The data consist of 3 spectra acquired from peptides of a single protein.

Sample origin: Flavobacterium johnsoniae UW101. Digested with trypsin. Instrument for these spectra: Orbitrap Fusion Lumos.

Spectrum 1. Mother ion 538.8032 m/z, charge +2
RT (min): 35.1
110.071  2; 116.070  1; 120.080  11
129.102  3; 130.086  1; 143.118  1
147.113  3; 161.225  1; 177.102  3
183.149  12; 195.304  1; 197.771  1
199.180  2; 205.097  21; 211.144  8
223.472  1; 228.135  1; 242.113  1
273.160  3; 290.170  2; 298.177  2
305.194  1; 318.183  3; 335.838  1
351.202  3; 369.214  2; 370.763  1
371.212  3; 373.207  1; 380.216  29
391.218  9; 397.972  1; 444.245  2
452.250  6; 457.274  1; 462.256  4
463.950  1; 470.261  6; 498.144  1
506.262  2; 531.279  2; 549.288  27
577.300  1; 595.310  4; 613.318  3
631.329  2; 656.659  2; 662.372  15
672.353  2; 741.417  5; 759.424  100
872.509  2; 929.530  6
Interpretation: FGIPLSATE(me)K [90%]
Peak annotations: 120.080 = imm. F, 129.102 = y1-H2O, 130.086 = y1-NH3, 147.113 = y1, 177.102 = a2, 183.149 = internal IP-CO, 205.097 = b2, 211.144 = internal IP, 290.170 = y2, 298.177 = internal PLS, 318.183 = b3, 369.214 = internal PLSA, 371.212 = y7-H2O²⁺, 373.207 = y3-H2O, 380.216 = y7²⁺, 391.218 = y3, 444.245 = y4-H2O, 462.256 = y4, 470.261 = internal PLSAT, 531.279 = y5-H2O, 549.288 = y5, 613.318 = internal PLSATE(me), 662.372 = y6, 741.417 = y7-H2O, 759.424 = y7, 872.509 = y8, 929.530 = y9

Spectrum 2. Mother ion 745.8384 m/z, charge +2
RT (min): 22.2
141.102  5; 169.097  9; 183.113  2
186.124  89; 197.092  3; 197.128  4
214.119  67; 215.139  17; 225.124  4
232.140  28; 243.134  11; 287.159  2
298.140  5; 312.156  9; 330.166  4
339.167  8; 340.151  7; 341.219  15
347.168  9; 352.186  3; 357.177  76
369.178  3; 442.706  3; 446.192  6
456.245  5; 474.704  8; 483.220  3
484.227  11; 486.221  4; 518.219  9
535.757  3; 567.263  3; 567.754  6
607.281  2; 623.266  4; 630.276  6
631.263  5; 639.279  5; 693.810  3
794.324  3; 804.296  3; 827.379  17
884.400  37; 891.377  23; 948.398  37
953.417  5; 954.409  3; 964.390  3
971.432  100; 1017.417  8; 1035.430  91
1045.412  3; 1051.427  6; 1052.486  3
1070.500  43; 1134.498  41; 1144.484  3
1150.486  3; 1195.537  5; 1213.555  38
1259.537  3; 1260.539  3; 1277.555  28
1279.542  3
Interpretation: NVE(me)VSGPYM(ox)HDGR [90%]
Peak annotations: 186.124 = a2, 197.092 = b2-NH3, 214.119 = b2, 215.139 = internal VE(me)-CO, 225.124 = internal VE(me)-H2O, 232.140 = y2, 243.134 = internal VE(me), 312.156 = internal E(me)VS-H2O, 330.166 = internal E(me)VS, 339.167 = b3-H2O, 340.151 = b3-NH3, 347.168 = y3, 357.177 = b3, 442.706 = y8-CH4SO²⁺, 446.192 = y7²⁺, 456.245 = b4, 474.704 = y8²⁺, 484.227 = y4, 486.221 = y9-CH4SO²⁺, 518.219 = y9²⁺, 535.757 = y10-CH4SO²⁺, 567.263 = y5-CH4SO, 567.754 = y10²⁺, 607.281 = y11-CH4SO²⁺, 630.276 = b11²⁺, 631.263 = y5, 639.279 = y11²⁺, 794.324 = y6, 827.379 = y7-CH4SO, 884.400 = y8-CH4SO, 891.377 = y7, 948.398 = y8, 971.432 = y9-CH4SO, 1017.417 = y9-H2O, 1035.430 = y9, 1070.500 = y10-CH4SO, 1134.498 = y10, 1195.537 = b11-CH4SO, 1213.555 = y11-CH4SO, 1259.537 = b11, 1260.539 = y11-NH3, 1277.555 = y11

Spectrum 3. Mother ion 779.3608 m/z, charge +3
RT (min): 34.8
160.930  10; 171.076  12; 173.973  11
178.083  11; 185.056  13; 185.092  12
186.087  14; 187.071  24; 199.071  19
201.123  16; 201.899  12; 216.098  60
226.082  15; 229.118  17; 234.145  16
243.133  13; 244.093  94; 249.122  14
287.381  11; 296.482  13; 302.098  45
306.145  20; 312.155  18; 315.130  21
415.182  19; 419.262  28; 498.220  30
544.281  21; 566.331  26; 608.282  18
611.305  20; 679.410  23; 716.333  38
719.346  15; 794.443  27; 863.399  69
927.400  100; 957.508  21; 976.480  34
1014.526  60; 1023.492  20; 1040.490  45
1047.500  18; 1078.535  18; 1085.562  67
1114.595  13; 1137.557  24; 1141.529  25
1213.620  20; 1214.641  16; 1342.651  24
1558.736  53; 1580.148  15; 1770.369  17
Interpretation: NEAGGTFTSEEQAGYDLFK(cam)SK [90%]
Peak annotations: 186.087 = internal AGG, 216.098 = a2, 226.082 = b2-H2O, 234.145 = y2, 244.093 = b2, 306.145 = internal GTF, 315.130 = b3, 419.262 = y3, 566.331 = y4, 679.410 = y5, 794.443 = y6, 957.508 = y7, 1014.526 = y8, 1085.562 = y9, 1213.620 = y10, 1342.651 = y11, 1558.736 = y13

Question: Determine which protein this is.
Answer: Cytochrome-c peroxidase (Fjoh_5007, A5F9V9).

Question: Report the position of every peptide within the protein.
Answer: NEAGGTFTSEEQAGYDLFKSK (200-220), NVEVSGPYMHDGR (271-283), FGIPLSATEK (314-323).

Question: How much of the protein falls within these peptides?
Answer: 44 of 347 residues covered (13%).